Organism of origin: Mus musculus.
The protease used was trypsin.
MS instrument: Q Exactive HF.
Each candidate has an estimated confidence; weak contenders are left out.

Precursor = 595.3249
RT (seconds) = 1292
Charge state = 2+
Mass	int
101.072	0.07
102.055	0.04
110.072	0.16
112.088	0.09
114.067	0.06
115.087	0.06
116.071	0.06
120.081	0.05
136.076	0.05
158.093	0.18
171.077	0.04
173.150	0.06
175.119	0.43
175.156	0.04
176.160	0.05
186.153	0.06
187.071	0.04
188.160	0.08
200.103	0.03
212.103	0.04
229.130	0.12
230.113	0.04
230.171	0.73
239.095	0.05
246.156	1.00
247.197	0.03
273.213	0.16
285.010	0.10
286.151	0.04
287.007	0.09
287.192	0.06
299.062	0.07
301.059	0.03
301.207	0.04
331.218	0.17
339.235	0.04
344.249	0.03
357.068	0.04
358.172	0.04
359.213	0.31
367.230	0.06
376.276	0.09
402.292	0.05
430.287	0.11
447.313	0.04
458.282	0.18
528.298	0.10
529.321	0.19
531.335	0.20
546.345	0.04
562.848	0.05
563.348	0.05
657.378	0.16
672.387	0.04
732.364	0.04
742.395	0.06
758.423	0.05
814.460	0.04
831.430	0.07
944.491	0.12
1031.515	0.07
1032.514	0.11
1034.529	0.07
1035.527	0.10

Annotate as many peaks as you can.
- Q immonium, 101.07
- E immonium, 102.06
- R-NH3 immonium, 112.09
- y1-NH3, 158.09
- y1, 175.12
- internal AD, 187.07
- internal AQ, 200.10
- internal QT-H2O, 212.10
- y2-NH3, 229.13
- internal QT, 230.11
- intact tag, 230.17
- y2, 246.16
- a1, 331.22
- y7-NH3^2, 358.17
- b1, 359.21
- a2, 430.29
- b2, 458.28
- b3, 529.32
- b4, 657.38
- y7, 732.36
- b5, 758.42
- y8, 831.43
- b7, 944.49

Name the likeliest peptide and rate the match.
[TMT6plex]-EVAQTADAR [firm, 99%]

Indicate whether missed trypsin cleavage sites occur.
None.